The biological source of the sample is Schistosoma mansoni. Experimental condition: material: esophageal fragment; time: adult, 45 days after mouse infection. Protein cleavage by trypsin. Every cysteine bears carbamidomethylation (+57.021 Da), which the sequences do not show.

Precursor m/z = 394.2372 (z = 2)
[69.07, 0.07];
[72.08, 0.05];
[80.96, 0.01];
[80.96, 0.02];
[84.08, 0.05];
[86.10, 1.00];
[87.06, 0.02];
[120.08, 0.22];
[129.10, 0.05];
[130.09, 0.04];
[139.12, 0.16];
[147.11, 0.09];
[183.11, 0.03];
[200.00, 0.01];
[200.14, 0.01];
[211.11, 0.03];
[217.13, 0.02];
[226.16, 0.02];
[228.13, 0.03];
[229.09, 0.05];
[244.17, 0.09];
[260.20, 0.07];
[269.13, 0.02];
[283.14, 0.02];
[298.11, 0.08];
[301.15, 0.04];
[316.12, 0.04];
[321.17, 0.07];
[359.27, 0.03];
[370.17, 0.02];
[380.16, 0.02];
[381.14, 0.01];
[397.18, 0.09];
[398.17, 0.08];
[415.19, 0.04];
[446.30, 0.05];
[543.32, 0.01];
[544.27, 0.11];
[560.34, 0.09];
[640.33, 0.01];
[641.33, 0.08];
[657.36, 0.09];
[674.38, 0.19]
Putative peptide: INNSVIK, probability 99%
Mods: none
Theoretical neutral mass: 786.4600 Da
Precursor mass error: -0.1 ppm
Share of listed intensity explained: 65%
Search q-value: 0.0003
Order not fixed by the main ion series: none
Annotation:
ion	m/z
immonium V	72.08
immonium K-NH3	84.08
immonium L/I	86.10
immonium N	87.06
y1-H2O	129.10
y1-NH3	130.09
y1	147.11
a2	200.14
b2-NH3	211.11
b2	228.13
int(NN)	229.09
y2	260.20
int(NSV-H2O)	283.14
int(NNS-H2O)	298.11
int(NSV)	301.15
int(NNS)	316.12
y3	359.27
int(NNSV)	415.19
y4	446.30
y5-NH3	543.32
y5	560.34
y6-NH3	657.36
y6	674.38